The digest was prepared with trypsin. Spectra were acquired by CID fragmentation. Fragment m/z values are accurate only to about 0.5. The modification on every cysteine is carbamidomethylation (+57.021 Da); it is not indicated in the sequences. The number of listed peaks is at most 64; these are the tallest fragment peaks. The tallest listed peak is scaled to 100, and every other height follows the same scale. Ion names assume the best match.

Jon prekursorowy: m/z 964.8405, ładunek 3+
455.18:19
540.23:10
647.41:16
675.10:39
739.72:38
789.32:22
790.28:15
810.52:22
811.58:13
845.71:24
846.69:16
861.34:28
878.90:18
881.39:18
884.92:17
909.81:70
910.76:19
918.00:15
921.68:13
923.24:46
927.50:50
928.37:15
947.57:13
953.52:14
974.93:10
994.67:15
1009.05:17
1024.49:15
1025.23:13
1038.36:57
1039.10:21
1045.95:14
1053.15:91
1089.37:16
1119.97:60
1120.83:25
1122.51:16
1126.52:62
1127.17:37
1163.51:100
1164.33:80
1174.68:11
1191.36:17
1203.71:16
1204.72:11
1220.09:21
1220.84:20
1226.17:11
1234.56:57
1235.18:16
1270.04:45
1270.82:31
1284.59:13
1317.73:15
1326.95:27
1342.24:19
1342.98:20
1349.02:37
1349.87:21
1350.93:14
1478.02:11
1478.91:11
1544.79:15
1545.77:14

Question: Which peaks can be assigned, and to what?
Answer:
y6	647.41
y7 +Y	810.52
y8 +L	923.24
y9 +A	994.67
y13^2	675.10
y14^2 +E	739.72
y15^2 +V	789.32
y16^2 +L	845.71
y17^2 +A	881.39
y18^2 +G	909.81
y20^2 +EQ	1038.36
y21^2 +Y	1119.97
y22^2 +S	1163.51
y23^2 +L	1220.09
y24^2 +E	1284.59
y26^3 +PD	927.50
b4	455.18
b14	1544.79
a5	540.23
y7 13C	811.58
b14 13C	1545.77

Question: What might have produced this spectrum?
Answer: LPDELSYEQGALVEPSAVALYAVRSSK, confident, 99%

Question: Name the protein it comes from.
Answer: (R,R)-butanediol dehydrogenase (bdhA, O34788), residues 139 to 165.

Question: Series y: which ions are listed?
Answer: y6, y7, y8, y9, y13, y14, y15, y16, y17, y18, y20, y21, y22, y23, y24 and y26.